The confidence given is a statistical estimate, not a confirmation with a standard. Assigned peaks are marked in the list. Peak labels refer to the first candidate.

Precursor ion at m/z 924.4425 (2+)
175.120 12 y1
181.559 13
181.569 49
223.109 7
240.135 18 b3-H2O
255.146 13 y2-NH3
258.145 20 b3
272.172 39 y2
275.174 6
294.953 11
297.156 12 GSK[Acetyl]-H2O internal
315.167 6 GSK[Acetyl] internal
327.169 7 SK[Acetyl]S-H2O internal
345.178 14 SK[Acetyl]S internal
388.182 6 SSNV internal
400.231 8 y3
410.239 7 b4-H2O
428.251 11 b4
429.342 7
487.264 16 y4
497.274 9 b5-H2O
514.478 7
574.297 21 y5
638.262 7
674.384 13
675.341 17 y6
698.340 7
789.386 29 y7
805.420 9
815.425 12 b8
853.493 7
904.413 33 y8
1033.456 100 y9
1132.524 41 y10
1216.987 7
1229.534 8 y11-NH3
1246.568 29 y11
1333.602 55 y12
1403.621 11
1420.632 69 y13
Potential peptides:
1. IGSK[Acetyl]SSNVEDNTSSQPR: 99%
Modifications: acetylation on K4
Matched intensity: 79%
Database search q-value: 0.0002
Protein match: Protein SIP5 (SIP5, P40210)
Species: Saccharomyces cerevisiae
Neutral mass: 1846.870 Da
Order not shown by the fragments: I1-S3

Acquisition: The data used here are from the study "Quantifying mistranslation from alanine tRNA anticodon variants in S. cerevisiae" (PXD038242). The sample was taken from Saccharomyces cerevisiae. Protein cleavage by trypsin. Tandem mass spectra were obtained on Orbitrap Eclipse by means of HCD fragmentation.